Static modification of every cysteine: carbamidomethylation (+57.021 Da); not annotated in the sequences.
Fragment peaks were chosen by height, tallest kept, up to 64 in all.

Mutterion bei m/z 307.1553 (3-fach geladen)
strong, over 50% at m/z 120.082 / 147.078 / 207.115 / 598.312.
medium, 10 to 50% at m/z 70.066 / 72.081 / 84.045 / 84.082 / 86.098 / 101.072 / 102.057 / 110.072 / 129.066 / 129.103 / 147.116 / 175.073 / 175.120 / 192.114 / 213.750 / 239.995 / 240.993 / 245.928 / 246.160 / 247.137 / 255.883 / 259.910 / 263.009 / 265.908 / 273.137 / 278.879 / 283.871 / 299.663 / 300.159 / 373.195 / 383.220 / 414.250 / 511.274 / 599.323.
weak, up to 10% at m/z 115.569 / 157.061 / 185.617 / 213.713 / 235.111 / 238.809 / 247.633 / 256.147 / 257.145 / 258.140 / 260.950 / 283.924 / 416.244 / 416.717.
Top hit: SSFSQHAR [almost certain, 99%]
Mods: none | Formula: C38H58N14O13 | Calculated mass: 918.4308 Da | Precursor error: +14.4 ppm | Bond coverage: 7 of 7 | Protein match: Prelamin-A/C (LMNA, P02545) | Observed mass: 918.444 Da
Peaks accounted for: immonium F (120.082); internal-SF-CO (207.115); y5 (598.312); a2 (147.078); y5++ (299.663); y3 (383.220); y6++ (373.195); y2 (246.160); y4 (511.274); b2 (175.073); y1 (175.120); immonium Q-NH3 (84.045); immonium Q (101.072); immonium H (110.072); y3++ (192.114); internal-SF (235.111); y7++ (416.717); y4++ (256.147); y4-NH3++ (247.633); b2-H2O (157.061)

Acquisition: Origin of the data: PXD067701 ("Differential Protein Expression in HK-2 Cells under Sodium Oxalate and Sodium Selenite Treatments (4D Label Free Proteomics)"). Taxonomy: Homo sapiens. The sample: strain: HK-2; material: cells. For digestion, trypsin was used. Recorded with HCD fragmentation (instrument: Q Exactive).